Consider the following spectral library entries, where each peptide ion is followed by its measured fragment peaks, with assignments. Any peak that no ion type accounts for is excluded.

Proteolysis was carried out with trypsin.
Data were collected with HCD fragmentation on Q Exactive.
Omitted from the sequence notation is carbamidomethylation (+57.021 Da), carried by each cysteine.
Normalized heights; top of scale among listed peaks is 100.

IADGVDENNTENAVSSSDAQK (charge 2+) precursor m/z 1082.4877
    101.0715  4 [immonium Q]
    129.1030  4 [y1-H2O+]
    130.0861  4 [y1-NH3+]
    147.1132  5 [y1+]
    157.1335  4 [a2+]
    185.1287  3 [b2+]
    216.0980  3 [NT internal]
    244.0928  3 [EN internal]
    245.0773  3 [DE internal]
    258.1444  4 [y2-NH3+]
    272.1252  3 [DGV internal]
    275.1716  4 [y2+]
    329.1824  3 [y3-NH3+]
    343.1610  5 [ADGV internal]
    346.2087  12 [y3+]
    387.1529  13 [DGVD internal]
    428.2504  6 [a5+]
    456.2419  4 [b5+]
    458.1881  6 [VDEN internal]
    461.2365  13 [y4+]
    548.2675  12 [y5+]
    571.2784  4 [b6+]
    635.3024  17 [y6+]
    700.3153  4 [b7+]
    704.3125  3 [y7-H2O+]
    722.3331  100 [y7+]
    821.4034  28 [y8+]
    892.4468  19 [y9+]
    1006.4767  32 [y10+]
    1025.9545  4 [y20++]
    1135.5294  19 [y11+]
    1236.5785  21 [y12+]
    1343.5605  4 [b13+]
    1350.6086  14 [y13+]
    1464.6456  21 [y14+]
    1593.6775  10 [y15+]
    1708.6997  11 [y16+]
    1709.7035  13 [y16+ isotope]
Confidence in the match: 0.99

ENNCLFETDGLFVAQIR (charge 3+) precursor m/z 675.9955
    101.0716  6 [immonium Q]
    102.0555  24 [a1+]
    120.0812  100 [immonium F]
    143.1182  5 [GL-CO internal]
    171.1131  3 [GL internal]
    175.1192  16 [y1+]
    200.1034  5 [AQ internal]
    217.0816  7 [TD internal]
    219.1496  11 [FV-CO internal]
    244.0918  4 [b2+]
    247.1441  5 [FV internal]
    249.1239  4 [FE-CO internal]
    277.1184  7 [FE internal]
    286.1403  7 [DGL internal]
    288.2036  5 [y2+]
    340.1245  5 [b3-H2O+]
    416.2598  10 [y3+]
    487.3002  55 [y4+]
    500.1558  6 [b4-H2O+]
    518.1649  4 [b4+]
    586.3683  51 [y5+]
    616.3260  24 [y11-NH3++]
    631.2507  6 [b5+]
    733.4368  58 [y6+]
    778.3159  4 [b6+]
    846.5306  5 [y7+]
    903.5475  10 [y8+]
    1119.6089  3 [y10+]
    1180.4612  4 [b10+]
Confidence in the match: 0.99

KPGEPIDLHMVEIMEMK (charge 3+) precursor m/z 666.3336
    101.1077  12 [a1+]
    102.0557  14 [immonium E]
    104.0533  28 [immonium M]
    110.0718  100 [immonium H]
    129.1026  65 [y1-H2O+]
    130.0867  28 [y1-NH3+]
    147.1131  53 [y1+]
    155.0820  13 [PG internal]
    183.1494  32 [PI-CO internal]
    201.1227  10 [ID-CO internal]
    211.1438  16 [PI internal]
    215.1395  37 [EI-CO internal]
    223.1545  7 [LH-CO internal]
    226.1548  17 [b2+]
    227.1030  8 [EP internal]
    229.1180  8 [ID internal]
    243.1352  17 [EI internal]
    251.1503  24 [LH internal]
    261.0899  9 [ME internal]
    278.1537  58 [y2+]
    284.1247  34 [PGE internal]
    326.1707  14 [PID internal]
    382.1887  8 [LHM internal]
    389.1842  9 [y3-H2O+]
    407.1956  10 [y3+]
    412.2200  13 [b4+]
    473.2445  7 [MVEI internal]
    494.2667  53 [b9++]
    538.2357  14 [y4+]
    559.7872  28 [b10++]
    574.2698  36 [y9++]
    623.6368  14 [y16+++]
    630.8120  29 [y10++]
    651.3203  14 [y5+]
    660.3318  11 [precursor-H2O+++]
    660.6669  16 [precursor-NH3+++]
    673.8416  50 [b12++]
    730.3884  26 [b13++]
    737.3820  55 [b7+]
    780.3626  22 [y6+]
    793.3933  41 [y13++]
    795.8998  11 [b14++]
    796.4064  13 [b14++ isotope]
    850.4708  50 [b8+]
    860.4321  13 [b15++]
    860.9329  17 [b15++ isotope]
    879.4332  45 [y7+]
    886.4268  15 [y15++]
    934.9525  40 [y16++]
    1010.4716  62 [y8+]
    1147.5369  16 [y9+]
Confidence in the match: 0.99

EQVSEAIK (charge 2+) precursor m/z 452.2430
    101.0712  1 [immonium Q]
    102.0555  17 [a1+]
    129.1027  12 [y1-H2O+]
    130.0866  14 [y1-NH3+]
    147.1131  34 [y1+]
    159.1128  2 [VS-CO internal]
    187.1081  4 [VS internal]
    199.0714  5 [SE-H2O internal]
    217.0827  10 [SE internal]
    240.0982  64 [b2-H2O+]
    241.0817  5 [b2-NH3+]
    242.1862  1 [y2-H2O+]
    258.1092  13 [b2+]
    260.1974  16 [y2+]
    288.1194  32 [SEA internal]
    298.1415  4 [VSE-H2O internal]
    316.1497  3 [VSE internal]
    323.6928  2 [y6++]
    331.2350  22 [y3+]
    339.1660  9 [b3-H2O+]
    378.7180  9 [y7-H2O++]
    387.1893  14 [VSEA internal]
    401.2054  5 [SEAI internal]
    426.1963  1 [b4-H2O+]
    442.2686  1 [y4-H2O+]
    460.2772  14 [y4+]
    529.2947  4 [y5-H2O+]
    547.3093  100 [y5+]
    628.3735  2 [y6-H2O+]
    646.3781  66 [y6+]
    757.4124  10 [y7-NH3+]
Confidence in the match: 0.98

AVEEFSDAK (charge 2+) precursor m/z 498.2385
    102.0556  23 [immonium E]
    120.0813  16 [immonium F]
    129.1027  25 [y1-H2O+]
    130.0870  13 [y1-NH3+]
    143.1182  100 [a2+]
    147.1132  33 [y1+]
    171.1130  34 [b2+]
    200.1385  4 [y2-H2O+]
    201.1237  9 [y2-NH3+]
    218.1506  19 [y2+]
    333.1797  7 [y3+]
    420.2092  16 [y4+]
    567.2750  11 [y5+]
    696.3223  8 [y6+]
    807.3490  5 [y7-H2O+]
    825.3640  15 [y7+]
Confidence in the match: 0.99